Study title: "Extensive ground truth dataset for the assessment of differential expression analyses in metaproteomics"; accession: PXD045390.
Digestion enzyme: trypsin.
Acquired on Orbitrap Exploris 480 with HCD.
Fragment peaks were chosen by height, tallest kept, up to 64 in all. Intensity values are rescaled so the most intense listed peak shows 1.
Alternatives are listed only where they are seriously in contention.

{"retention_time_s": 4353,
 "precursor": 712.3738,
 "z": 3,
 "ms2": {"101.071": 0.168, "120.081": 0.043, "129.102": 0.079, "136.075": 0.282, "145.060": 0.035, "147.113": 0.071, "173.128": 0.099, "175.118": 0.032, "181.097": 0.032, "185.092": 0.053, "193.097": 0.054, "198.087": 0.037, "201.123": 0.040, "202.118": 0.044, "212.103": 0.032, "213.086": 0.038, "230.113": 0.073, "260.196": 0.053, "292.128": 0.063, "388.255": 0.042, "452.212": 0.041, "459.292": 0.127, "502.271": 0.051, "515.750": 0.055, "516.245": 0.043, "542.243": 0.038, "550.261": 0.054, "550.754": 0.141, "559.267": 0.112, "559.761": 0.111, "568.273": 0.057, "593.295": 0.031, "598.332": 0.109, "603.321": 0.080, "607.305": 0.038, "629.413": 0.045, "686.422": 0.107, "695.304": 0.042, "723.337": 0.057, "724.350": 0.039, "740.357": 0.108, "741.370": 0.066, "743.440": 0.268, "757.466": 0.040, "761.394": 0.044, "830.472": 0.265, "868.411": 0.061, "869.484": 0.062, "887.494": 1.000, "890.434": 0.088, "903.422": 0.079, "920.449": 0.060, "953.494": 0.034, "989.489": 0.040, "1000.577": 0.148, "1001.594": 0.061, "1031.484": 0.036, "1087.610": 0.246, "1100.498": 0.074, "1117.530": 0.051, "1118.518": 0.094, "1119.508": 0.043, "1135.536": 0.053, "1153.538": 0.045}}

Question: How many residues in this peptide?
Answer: It has 21 residues.

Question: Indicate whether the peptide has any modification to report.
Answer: No reportable modification.

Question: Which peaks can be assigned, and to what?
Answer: 147.11 (y1 +K), 260.20 (y2 +I), 388.26 (y3 +Q), 459.29 (y4 +A), 686.42 (y7 +GGI), 743.44 (y8 +G), 830.47 (y9 +S), 887.49 (y10 +G), 1000.58 (y11 +I), 1087.61 (y12 +S), 230.11 (b2 +QT), 920.45 (b8), 1135.54 (b10 +QS), 568.27 (b10^2), 129.10 (y1-H2O), 869.48 (y10-H2O), 212.10 (b2-H2O), 213.09 (b2-NH3), 740.36 (b7-NH3), 903.42 (b8-NH3), 452.21 (b8-NH3^2), 1031.48 (b9-NH3), 515.75 (b9-H2O^2), 516.25 (b9-NH3^2), 1117.53 (b10-H2O), 1118.52 (b10-NH3), 559.27 (b10-H2O^2), 559.76 (b10-NH3^2), 101.07 (a1), 202.12 (a2), 145.06 (internal GS), 173.13 (internal SI-CO), 201.12 (internal SI), 292.13 (internal YQ), 136.08 (imm Y)

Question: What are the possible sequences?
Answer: QTGDKLNYQSIGSGGGIAQIK
Conf.: almost certain
Not ruled out: none

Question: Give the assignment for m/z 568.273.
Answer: Ion b10^2 is the peak at m/z 568.273: the first 10 residues (QTGDKLNYQS), charge 2+.

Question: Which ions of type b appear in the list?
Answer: b2, b8 and b10.

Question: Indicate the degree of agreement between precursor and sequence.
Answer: Computed m/z 712.3746, giving -1.1 ppm error.